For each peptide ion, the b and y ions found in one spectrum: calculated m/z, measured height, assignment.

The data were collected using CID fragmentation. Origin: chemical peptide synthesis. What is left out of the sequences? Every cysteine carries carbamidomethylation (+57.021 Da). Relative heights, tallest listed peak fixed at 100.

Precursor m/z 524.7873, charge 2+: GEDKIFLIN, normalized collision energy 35
187.071 → 2 b2
246.145 → 12 y2
302.098 → 1 b3
359.229 → 12 y3
374.242 → 2 y6++
402.219 → 2 b7++
430.193 → 6 b4
431.755 → 3 y7++
458.761 → 20 b8++
496.277 → 7 y8++
506.297 → 24 y4
543.277 → 13 b5
619.381 → 5 y5
690.346 → 26 b6
747.476 → 2 y6
803.430 → 37 b7
862.503 → 11 y7
916.514 → 100 b8

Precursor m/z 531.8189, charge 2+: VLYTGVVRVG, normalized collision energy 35
175.108 → 9 y2
213.160 → 32 b2
265.176 → 5 y5++
293.687 → 1 y6++
331.209 → 56 y3
344.211 → 2 y7++
376.223 → 17 b3
425.743 → 66 y8++
430.277 → 54 y4
444.769 → 64 b8++
477.271 → 32 b4
482.285 → 13 y9++
494.303 → 54 b9++
586.367 → 61 y6
633.361 → 29 b6
687.415 → 61 y7
732.429 → 23 b7
850.478 → 100 y8
888.530 → 30 b8
963.562 → 2 y9

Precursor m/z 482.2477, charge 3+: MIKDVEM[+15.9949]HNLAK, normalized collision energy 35
147.113 → 4 y1
187.117 → 3 b3++
218.150 → 4 y2
244.631 → 3 b4++
245.132 → 6 b2
291.672 → 2 y5++
331.234 → 4 y3
358.686 → 9 b6++
365.189 → 14 y6++
373.227 → 4 b3
429.711 → 5 y7++
432.204 → 5 b7++
445.277 → 15 y4
488.254 → 5 b4
500.733 → 4 b8++
536.758 → 9 y9++
557.755 → 5 b9++
582.336 → 9 y5
587.322 → 3 b5
600.806 → 100 y10++
614.297 → 10 b10++
649.815 → 13 b11++
657.348 → 36 y11++
716.365 → 9 b6
729.371 → 5 y6
863.400 → 1 b7
1072.509 → 1 y9

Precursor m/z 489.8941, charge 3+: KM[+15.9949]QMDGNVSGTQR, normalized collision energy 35
274.643 → 9 y5++
303.178 → 2 y2
324.177 → 7 y6++
381.199 → 1 y7++
404.225 → 6 y3
409.709 → 2 y8++
411.168 → 10 b7++
460.702 → 89 b8++
461.247 → 100 y4
467.223 → 1 y9++
504.218 → 23 b9++
532.743 → 3 y10++
535.237 → 1 b4
548.279 → 93 y5
583.252 → 2 b11++
647.347 → 6 y6
650.264 → 3 b5
707.285 → 1 b6
821.328 → 13 b7
920.396 → 6 b8

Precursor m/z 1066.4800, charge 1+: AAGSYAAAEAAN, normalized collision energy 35
450.198 → 1 b5
475.215 → 2 y5
521.235 → 3 b6
546.252 → 5 y6
592.273 → 7 b7
617.289 → 6 y7
663.310 → 14 b8
780.352 → 3 y8
792.352 → 41 b9
863.389 → 85 b10
924.406 → 4 y10
934.427 → 100 b11

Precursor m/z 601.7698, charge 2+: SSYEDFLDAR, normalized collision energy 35
175.071 → 8 b2
246.156 → 37 y2
311.171 → 2 y5++
338.135 → 8 b3
361.183 → 52 y3
368.685 → 3 y6++
433.206 → 6 y7++
467.177 → 27 b4
474.267 → 46 y4
558.254 → 19 y9++
582.204 → 25 b5
621.336 → 52 y5
729.273 → 21 b6
736.362 → 100 y6
842.357 → 28 b7
865.405 → 70 y7
957.384 → 22 b8
1028.421 → 49 b9

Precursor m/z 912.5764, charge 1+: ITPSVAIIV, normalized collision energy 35
399.224 → 3 b4
415.292 → 2 y4
498.292 → 8 b5
514.360 → 1 y5
569.329 → 23 b6
682.413 → 93 b7
698.445 → 51 y7
795.497 → 100 b8
799.492 → 2 y8